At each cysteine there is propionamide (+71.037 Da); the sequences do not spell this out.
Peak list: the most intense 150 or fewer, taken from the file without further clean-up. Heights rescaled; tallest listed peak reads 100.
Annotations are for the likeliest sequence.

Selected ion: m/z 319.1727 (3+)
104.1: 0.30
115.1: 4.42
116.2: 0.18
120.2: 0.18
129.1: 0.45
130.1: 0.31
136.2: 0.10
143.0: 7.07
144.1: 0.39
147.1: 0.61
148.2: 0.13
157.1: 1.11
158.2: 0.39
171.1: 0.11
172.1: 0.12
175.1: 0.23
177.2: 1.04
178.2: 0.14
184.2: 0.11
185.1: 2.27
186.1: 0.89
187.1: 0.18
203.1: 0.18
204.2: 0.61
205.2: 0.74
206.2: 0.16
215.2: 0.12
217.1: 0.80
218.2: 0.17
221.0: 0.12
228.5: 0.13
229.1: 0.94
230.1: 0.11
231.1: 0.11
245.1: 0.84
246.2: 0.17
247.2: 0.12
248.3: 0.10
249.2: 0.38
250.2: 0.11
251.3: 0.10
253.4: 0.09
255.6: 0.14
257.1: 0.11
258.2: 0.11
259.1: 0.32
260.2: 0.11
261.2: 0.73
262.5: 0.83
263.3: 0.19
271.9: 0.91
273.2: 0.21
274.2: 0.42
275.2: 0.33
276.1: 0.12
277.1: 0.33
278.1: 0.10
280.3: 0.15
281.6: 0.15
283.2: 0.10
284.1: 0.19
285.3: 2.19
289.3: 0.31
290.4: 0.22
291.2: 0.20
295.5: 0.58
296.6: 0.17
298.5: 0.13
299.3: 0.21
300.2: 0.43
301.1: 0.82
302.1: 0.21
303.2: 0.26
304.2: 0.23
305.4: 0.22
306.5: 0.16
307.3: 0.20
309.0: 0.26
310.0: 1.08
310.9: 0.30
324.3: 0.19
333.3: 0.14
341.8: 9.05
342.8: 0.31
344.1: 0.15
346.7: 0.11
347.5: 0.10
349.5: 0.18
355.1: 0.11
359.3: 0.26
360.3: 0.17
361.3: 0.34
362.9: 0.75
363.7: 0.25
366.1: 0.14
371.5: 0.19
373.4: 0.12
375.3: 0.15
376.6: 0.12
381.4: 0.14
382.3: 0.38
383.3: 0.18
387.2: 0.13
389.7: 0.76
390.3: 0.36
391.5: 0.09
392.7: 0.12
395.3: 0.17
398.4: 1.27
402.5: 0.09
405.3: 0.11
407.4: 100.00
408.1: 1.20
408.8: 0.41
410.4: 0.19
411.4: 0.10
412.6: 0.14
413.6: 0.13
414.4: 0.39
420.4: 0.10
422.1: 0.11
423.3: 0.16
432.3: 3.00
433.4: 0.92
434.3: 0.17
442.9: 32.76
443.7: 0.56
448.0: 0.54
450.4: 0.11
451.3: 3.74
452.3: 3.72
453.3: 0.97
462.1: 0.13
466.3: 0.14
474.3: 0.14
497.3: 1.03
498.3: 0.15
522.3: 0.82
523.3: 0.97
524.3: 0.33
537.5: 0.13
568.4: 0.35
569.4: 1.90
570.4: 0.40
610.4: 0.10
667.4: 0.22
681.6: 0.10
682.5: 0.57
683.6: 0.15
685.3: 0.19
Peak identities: y4 = 432.3, y5++ +H = 285.3, y6++ +L = 341.8, y7++ +M = 407.4, y8++ +A = 442.9, b2 +AA = 143.0, a2 = 115.1, y4 isotope = 433.4
Candidates, best first:
* AAMLHDIGK (prob. 99%)
PTMs: none; Molecular formula: C41H70N12O12S; Precursor error: +0.6 ppm; Bond coverage: 5 of 8; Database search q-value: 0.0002; Order not fixed by the main ion series: D6-K9

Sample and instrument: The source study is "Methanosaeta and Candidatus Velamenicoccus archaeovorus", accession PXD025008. Recorded for this sample: run type: fraction series; organism: Methanosaeta and Candidatus Velamenicoccus archaeovorus (enrichment culture); material: cells; medium: methanogenic medium with limonene as carbon source; extract: 10 000 S pellet (10kS cells); fraction: gel slice 04. The digestion used trypsin. Mass spectrometer LTQ Orbitrap Velos, fragmentation CID. Low-resolution MS/MS; allow 0.5 m/z on fragment masses.